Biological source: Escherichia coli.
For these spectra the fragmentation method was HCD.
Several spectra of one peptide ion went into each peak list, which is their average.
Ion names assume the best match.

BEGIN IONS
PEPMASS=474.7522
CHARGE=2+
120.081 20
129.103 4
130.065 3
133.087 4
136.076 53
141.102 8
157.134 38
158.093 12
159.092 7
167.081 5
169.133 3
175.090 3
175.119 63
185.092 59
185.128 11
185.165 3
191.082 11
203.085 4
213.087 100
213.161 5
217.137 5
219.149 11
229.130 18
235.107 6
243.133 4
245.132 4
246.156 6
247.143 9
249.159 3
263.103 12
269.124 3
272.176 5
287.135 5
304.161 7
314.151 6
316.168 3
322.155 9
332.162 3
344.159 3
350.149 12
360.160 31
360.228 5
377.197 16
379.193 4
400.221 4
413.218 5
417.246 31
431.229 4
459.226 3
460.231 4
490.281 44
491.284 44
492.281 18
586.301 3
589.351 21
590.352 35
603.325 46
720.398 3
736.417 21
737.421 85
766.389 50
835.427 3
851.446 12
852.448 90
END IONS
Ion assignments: 175.119 y1 +R, 246.156 y2 +A, 377.197 y3 +M, 490.281 y4 +I, 589.351 y5 +V, 736.417 y6 +F, 851.446 y7 +D, 213.087 b2 +PD, 360.160 b3 +F, 459.226 b4 +V, 158.093 y1-NH3, 229.130 y2-NH3, 185.092 a2, 332.162 a3, 431.229 a4, 316.168 IMA internal, 360.228 FVI internal, 120.081 imm(F)
Candidates, best first:
* PDFVIMAR | near certain
Modified residues: none
Theoretical neutral mass: 947.4899 Da
Matched intensity: 39%
From protein: 2-methylisocitrate lyase (prpB, P77541)
Species: Escherichia coli